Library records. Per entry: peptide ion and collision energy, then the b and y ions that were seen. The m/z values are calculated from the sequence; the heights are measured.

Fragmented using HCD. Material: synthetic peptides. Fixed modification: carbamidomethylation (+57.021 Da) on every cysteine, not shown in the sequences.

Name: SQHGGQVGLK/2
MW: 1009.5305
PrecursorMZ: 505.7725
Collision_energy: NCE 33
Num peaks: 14
147.113 58 y1
216.098 16 b2
260.197 11 y2
317.218 19 y3
353.157 15 b3
398.227 100 y8++
410.178 3 b4
416.287 10 y4
595.258 13 b6
601.367 15 y6
658.388 76 y7
751.348 16 b8
795.447 50 y8
864.432 6 b9

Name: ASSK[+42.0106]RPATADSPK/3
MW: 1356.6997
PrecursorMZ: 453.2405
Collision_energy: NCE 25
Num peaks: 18
159.076 15 b2
244.166 3 y2
286.661 2 b5++
331.198 7 y3
370.706 2 b7++
393.703 2 y8++
421.230 1 b8++
446.225 2 y4
471.754 9 y9++
514.262 1 b10++
517.262 4 y5
556.807 17 y10++
572.315 2 b5
600.323 100 y11++
618.309 6 y6
643.839 53 y12++
689.346 1 y7
786.399 3 y8

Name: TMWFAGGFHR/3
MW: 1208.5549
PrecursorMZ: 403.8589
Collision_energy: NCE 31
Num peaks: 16
156.593 3 y2++
175.119 22 y1
230.127 3 y3++
233.095 8 b2
258.638 3 y4++
287.148 11 y5++
312.178 10 y2
322.667 7 y6++
396.201 5 y7++
419.175 2 b3
459.246 4 y3
516.268 11 y4
573.289 59 y5
644.326 100 y6
791.395 45 y7
977.474 1 y8

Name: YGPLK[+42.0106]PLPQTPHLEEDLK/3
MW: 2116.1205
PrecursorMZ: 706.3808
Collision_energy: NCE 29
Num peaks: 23
147.113 10 y1
221.092 2 b2
260.197 28 y2
318.145 9 b3
375.224 1 y3
431.229 10 b4
442.230 1 y7++
490.756 8 y8++
504.266 2 y4
541.280 2 y9++
601.334 26 b5
653.836 100 y11++
698.387 4 b6
710.378 7 y12++
746.393 4 y6
758.904 42 y13++
811.471 5 b7
843.957 12 y14++
883.452 2 y7
980.505 23 y8
1081.552 7 y9
1209.611 1 y10
1306.664 14 y11

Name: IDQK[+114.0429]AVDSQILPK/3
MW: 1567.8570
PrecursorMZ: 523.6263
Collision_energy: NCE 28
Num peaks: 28
147.113 11 y1
229.118 21 b2
244.166 69 y2
300.161 3 b4++
335.680 11 b5++
343.216 3 y6++
357.177 8 b3
357.250 22 y3
385.214 5 b6++
400.729 3 y7++
442.727 4 b7++
450.263 12 y8++
470.334 14 y4
550.273 4 b9++
598.392 9 y5
599.315 11 b4
606.851 14 y10++
670.352 42 b5
670.880 8 y11++
685.424 34 y6
728.394 25 y12++
769.420 10 b6
800.451 100 y7
884.447 4 b7
899.520 25 y8
970.557 16 y9
1099.538 6 b9
1212.622 8 b10